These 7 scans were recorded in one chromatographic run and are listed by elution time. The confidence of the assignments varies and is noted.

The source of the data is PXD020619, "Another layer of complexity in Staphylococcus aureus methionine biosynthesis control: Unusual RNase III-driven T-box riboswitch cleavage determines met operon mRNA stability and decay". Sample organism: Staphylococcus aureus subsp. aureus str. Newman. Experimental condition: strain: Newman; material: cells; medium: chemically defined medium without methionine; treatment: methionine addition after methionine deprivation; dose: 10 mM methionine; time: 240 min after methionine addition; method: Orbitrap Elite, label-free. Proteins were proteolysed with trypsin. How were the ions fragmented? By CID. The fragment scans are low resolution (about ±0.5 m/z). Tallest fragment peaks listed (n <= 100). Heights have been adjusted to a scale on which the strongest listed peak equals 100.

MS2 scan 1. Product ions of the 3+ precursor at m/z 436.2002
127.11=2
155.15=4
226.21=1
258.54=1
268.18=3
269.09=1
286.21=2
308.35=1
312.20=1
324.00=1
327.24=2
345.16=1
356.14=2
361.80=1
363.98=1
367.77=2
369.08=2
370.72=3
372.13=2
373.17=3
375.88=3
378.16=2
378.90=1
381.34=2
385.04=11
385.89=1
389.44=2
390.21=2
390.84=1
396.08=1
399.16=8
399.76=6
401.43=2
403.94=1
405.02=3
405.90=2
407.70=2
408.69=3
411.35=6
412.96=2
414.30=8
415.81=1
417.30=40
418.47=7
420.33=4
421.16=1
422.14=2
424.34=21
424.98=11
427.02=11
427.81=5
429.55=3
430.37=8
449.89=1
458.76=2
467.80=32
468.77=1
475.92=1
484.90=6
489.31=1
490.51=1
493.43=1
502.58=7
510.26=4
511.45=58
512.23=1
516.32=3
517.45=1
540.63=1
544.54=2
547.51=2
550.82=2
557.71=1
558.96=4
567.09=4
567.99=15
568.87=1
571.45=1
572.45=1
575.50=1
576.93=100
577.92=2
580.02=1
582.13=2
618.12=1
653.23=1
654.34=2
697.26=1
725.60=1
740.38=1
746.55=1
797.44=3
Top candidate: GPMSHGSHFH(cam)R
Assignment confidence: likely, 65%
Alternatives: GPMSHGSH(cam)FHR - unlikely, 5%; something else - unlikely, 30%
Ions assigned (top candidate): a(2) 127.11, b(2) 155.15, b(3)-18 268.18, y(5)(2+) 370.72, b(4) 373.17, y(9)(3+) 385.04, y(6)(2+) 399.16, y(10)(3+) 417.30, y(7)(2+) 467.80, b(5) 510.26, y(8)(2+) 511.45, y(3) 516.32, y(3) iso1 517.45, y(9)-18(2+) 567.99, y(9)(2+) 576.93, b(7) 654.34, y(6) 797.44

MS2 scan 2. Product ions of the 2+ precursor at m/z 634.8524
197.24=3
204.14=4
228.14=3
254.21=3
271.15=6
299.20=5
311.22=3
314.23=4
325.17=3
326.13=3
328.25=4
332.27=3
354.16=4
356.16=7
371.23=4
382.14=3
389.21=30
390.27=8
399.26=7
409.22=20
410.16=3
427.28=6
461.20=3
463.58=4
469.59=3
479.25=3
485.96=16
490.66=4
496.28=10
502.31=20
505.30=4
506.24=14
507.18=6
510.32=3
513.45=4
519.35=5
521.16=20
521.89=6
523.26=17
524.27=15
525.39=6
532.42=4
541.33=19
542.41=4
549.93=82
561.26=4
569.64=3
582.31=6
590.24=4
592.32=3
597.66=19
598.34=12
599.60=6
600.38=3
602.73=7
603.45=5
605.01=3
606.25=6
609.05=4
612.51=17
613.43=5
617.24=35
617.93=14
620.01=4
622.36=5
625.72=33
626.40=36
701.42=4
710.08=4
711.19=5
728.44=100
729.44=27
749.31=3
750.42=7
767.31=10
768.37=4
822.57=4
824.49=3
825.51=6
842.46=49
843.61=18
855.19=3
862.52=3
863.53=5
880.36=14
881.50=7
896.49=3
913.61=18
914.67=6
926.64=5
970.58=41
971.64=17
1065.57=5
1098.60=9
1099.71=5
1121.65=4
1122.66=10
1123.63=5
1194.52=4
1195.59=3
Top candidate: GLGAGANPEIGK(cam)K
Assignment confidence: possible, 55%
Alternatives: GLGAGANPEIGKK(cam) - unlikely, 20%; something else - unlikely, 25%
Ions assigned (top candidate): b(3) 228.14, a(4) 271.15, b(4) 299.20, y(2)-18 314.23, a(5) 328.25, y(2) 332.27, b(5) 356.16, y(3)-18 371.23, y(3) 389.21, y(3) iso1 390.27, a(6) 399.26, b(6)-18 409.22, b(6)-18 iso1 410.16, b(6) 427.28, y(9)(2+) 485.96, y(4) 502.31, y(10)(2+) 521.16, b(7)-18 523.26, b(7) 541.33, b(7) iso1 542.41, y(11)(2+) 549.93, precursor-18(2+) 625.72, y(6) 728.44, y(6) iso1 729.44, b(9)-18 749.31, b(9)-17 750.42, b(9) 767.31, b(9) iso1 768.37, y(7)-18 824.49, y(7) 842.46, y(7) iso1 843.61, b(10)-18 862.52, b(10) 880.36, b(10) iso1 881.50, y(8)-17 896.49, y(8) 913.61, y(8) iso1 914.67, y(9) 970.58, y(9) iso1 971.64, y(11) 1098.60, y(11) iso1 1099.71, b(12) 1122.66, b(12) iso1 1123.63

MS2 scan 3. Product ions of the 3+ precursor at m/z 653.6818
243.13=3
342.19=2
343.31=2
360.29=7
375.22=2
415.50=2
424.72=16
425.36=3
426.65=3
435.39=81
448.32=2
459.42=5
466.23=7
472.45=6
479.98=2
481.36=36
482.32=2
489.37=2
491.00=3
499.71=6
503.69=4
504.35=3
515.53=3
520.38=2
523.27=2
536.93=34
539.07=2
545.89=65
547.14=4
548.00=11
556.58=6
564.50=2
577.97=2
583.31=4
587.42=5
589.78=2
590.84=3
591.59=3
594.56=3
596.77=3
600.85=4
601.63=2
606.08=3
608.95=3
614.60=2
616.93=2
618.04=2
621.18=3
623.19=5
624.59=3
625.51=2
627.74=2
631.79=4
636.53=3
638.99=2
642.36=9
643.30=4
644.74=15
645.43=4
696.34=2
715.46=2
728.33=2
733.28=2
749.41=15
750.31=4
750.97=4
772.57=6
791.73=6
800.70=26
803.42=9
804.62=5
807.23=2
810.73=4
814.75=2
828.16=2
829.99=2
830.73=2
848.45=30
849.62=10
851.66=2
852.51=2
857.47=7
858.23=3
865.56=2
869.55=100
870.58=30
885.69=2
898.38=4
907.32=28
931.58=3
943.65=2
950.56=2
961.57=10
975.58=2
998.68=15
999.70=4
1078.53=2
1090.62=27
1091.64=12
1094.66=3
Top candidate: (cam)-HIGTPGEVLEPGQQVNVK
Assignment confidence: possible, 45%
Alternatives: H(cam)IGTPGEVLEPGQQVNVK - unlikely, 25%; something else - unlikely, 30%
Ions assigned (top candidate): y(3) 360.29, b(8)(2+) 424.72, y(8)(2+) 435.39, y(4) 459.42, b(4) 466.23, b(9)(2+) 481.36, b(10)-18(2+) 536.93, b(10)(2+) 545.89, y(5) 587.42, y(6) 715.46, b(7) 749.41, b(7) iso1 750.31, b(14)(2+) 750.97, y(7) 772.57, b(15)(2+) 800.70, b(8) 848.45, b(8) iso1 849.62, y(8)-17 852.51, b(16)(2+) 857.47, y(8) 869.55, y(8) iso1 870.58, b(17)(2+) 907.32, b(9) 961.57, y(9) 998.68, y(9) iso1 999.70, b(10) 1090.62, b(10) iso1 1091.64

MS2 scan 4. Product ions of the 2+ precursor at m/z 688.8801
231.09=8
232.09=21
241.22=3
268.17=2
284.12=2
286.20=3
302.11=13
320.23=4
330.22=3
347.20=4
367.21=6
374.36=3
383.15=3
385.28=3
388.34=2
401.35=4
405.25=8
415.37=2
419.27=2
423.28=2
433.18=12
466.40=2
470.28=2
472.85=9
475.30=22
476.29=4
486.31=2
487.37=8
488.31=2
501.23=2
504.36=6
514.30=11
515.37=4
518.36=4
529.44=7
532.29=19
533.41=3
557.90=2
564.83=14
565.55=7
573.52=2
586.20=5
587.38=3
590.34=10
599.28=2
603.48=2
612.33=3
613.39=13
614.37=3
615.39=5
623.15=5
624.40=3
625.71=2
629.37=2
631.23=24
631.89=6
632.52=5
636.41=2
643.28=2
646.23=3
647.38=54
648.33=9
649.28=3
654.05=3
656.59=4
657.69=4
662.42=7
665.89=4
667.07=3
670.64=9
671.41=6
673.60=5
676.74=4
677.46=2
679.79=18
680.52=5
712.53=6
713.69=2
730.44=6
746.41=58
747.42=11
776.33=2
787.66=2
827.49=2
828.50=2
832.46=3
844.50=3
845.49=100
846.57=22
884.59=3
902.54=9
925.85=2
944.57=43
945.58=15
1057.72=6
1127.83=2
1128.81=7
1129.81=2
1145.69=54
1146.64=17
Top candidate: FTALVVVGDKN(deam)GR
Assignment confidence: confident, 99%
Ions assigned: b(2)-18 231.09, y(2) 232.09, b(3)-18 302.11, b(3) 320.23, y(3)-17 330.22, y(3) 347.20, a(4) 405.25, b(4) 433.18, y(9)(2+) 472.85, y(4) 475.30, y(4) iso1 476.29, a(5) 504.36, b(5)-18 514.30, b(5) 532.29, b(5) iso1 533.41, y(5) 590.34, b(6)-18 613.39, b(6)-18 iso1 614.37, y(6)-18 629.37, y(6) 647.38, y(6) iso1 648.33, precursor-18(2+) 679.79, b(7)-18 712.53, b(7)-18 iso1 713.69, b(7) 730.44, y(7) 746.41, y(7) iso1 747.42, b(8) 787.66, y(8)-18 827.49, y(8)-17 828.50, y(8) 845.49, y(8) iso1 846.57, b(9)-18 884.59, b(9) 902.54, y(9) 944.57, y(9) iso1 945.58, y(10) 1057.72, b(11) 1145.69, b(11) iso1 1146.64

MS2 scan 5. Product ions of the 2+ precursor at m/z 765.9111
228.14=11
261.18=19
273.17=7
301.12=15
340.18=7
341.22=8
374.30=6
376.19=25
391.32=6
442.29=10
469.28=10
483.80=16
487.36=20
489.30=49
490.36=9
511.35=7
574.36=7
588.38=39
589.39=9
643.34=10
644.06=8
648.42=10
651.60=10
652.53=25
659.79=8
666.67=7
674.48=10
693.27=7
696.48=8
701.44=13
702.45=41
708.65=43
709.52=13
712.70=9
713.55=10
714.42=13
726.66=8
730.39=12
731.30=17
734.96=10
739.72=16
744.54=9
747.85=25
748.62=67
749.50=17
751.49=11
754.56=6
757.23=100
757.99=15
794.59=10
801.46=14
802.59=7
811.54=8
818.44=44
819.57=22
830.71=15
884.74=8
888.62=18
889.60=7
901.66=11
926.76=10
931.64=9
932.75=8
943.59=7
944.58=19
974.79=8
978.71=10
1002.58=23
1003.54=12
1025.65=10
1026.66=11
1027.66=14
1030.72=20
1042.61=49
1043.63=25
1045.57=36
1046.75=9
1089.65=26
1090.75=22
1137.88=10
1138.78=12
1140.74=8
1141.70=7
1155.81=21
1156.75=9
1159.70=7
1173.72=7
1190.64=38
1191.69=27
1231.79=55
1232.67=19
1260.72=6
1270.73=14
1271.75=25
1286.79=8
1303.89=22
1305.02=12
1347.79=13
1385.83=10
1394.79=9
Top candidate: (cam)-GLLTSNSVNVLDNK
Assignment confidence: likely, 75%
Alternatives: something else - unlikely, 25%
Ions assigned: b(2) 228.14, y(2) 261.18, b(3) 341.22, y(3) 376.19, b(4) 442.29, y(4) 489.30, y(4) iso1 490.36, b(5)-18 511.35, y(5) 588.38, y(5) iso1 589.39, b(6) 643.34, y(12)(2+) 652.53, y(6) 702.45, b(7) 730.39, precursor-18(2+) 757.23, y(7) 801.46, y(7) iso1 802.59, b(8)-18 811.54, y(8) 888.62, y(8) iso1 889.60, b(9) 943.59, y(9) 1002.58, y(9) iso1 1003.54, b(10)-17 1025.65, b(10) 1042.61, b(10) iso1 1043.63, y(10) 1089.65, y(10) iso1 1090.75, b(11) 1155.81, b(11) iso1 1156.75, y(11)-17 1173.72, y(11) 1190.64, y(11) iso1 1191.69, b(12) 1270.73, y(12)-17 1286.79, y(12) 1303.89, y(12) iso1 1305.02

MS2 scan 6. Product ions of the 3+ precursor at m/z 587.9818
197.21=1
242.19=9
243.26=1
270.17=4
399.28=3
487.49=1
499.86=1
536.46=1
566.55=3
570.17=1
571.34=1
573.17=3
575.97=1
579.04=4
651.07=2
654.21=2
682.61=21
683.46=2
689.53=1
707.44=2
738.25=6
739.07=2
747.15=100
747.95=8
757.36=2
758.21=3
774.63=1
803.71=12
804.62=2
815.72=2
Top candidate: (cam)-VIEGNSGLFVAMPSKR
Assignment confidence: unlikely, 35%
Alternatives: something else - likely, 65%
Ions assigned: a(2) 242.19, b(2) 270.17, b(3) 399.28, b(11)(2+) 573.17, y(12)(2+) 654.21, y(13)(2+) 682.61, y(14)(2+) 747.15, y(15)(2+) 803.71

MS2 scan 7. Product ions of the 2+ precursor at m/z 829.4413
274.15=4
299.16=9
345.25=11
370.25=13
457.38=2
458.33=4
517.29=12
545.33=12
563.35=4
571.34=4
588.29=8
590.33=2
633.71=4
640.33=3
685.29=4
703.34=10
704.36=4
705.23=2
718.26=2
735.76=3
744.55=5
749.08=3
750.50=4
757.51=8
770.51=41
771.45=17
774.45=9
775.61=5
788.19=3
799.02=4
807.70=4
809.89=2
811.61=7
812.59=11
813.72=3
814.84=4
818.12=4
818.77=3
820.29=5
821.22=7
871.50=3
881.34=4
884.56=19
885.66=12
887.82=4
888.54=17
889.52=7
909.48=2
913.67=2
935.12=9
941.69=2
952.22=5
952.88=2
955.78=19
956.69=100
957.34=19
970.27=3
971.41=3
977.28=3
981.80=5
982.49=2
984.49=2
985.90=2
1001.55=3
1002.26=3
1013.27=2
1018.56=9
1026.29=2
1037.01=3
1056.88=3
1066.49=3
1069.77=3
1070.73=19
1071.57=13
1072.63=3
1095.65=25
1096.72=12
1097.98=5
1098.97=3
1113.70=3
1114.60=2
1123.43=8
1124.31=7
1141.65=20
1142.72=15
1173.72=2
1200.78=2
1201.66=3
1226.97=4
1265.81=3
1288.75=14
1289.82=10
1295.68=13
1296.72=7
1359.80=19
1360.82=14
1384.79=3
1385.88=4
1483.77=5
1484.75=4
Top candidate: (cam)-LQAFADANPQSIAVR
Assignment confidence: probable, 85%
Alternatives: something else - unlikely, 15%
Ions assigned: y(2) 274.15, b(2) 299.16, y(3) 345.25, b(3) 370.25, y(4) 458.33, b(4) 517.29, y(5) 545.33, b(5) 588.29, b(6)-18 685.29, b(6) 703.34, b(6) iso1 704.36, y(7) 770.51, y(7) iso1 771.45, b(7) 774.45, b(7) iso1 775.61, b(8)-17 871.50, y(8) 884.56, y(8) iso1 885.66, b(8) 888.54, b(8) iso1 889.52, y(9) 955.78, y(10) 1070.73, y(10) iso1 1071.57, b(10)-18 1095.65, b(10)-18 iso1 1096.72, b(10) 1113.70, b(10) iso1 1114.60, y(11) 1141.65, y(11) iso1 1142.72, y(12) 1288.75, y(12) iso1 1289.82, b(12)-18 1295.68, y(13) 1359.80, y(13) iso1 1360.82, b(13) 1384.79, b(14) 1483.77, b(14) iso1 1484.75